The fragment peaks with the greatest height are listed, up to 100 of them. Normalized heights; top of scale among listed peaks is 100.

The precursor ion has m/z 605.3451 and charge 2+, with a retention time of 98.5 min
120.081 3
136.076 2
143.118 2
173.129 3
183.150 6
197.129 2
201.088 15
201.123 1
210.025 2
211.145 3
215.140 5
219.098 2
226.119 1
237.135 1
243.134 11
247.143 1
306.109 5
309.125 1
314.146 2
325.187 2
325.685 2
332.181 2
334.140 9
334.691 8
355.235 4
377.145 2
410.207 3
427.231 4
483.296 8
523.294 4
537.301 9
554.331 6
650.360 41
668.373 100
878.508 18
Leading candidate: QLLQANPILEA - 0.90 or QIIQANPLLEA - 0.05
Modifications: none
Formula: C54H92N14O17
Monoisotopic mass: 1208.6765 Da
Precursor error: -0.7 ppm
Specificity: one end was not made by the enzyme
Residues the ladder does not order: Q1-L3, P7-I8, E10-A11
Ions assigned (first sequence): b6 (668.373), b6-H2O (650.360), b8 (878.508), y2-H2O (201.088), int. LE (243.134), b5-NH3 (537.301), b4 (483.296), int. PI-CO (183.150), b5 (554.331), int. LE-CO (215.140), b3 (355.235), int. LQAN (427.231), int. PI (211.145), y3 (332.181), int. QAN (314.146), y2 (219.098), int. NPI (325.187)

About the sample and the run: The origin of the sample is Homo sapiens. Sample conditions: clinical group: ovarian cancer metastasis; extract: ECM enrichment, urea solubilization, trypsin digest. The enzyme used for digestion was trypsin. The data come from Q Exactive.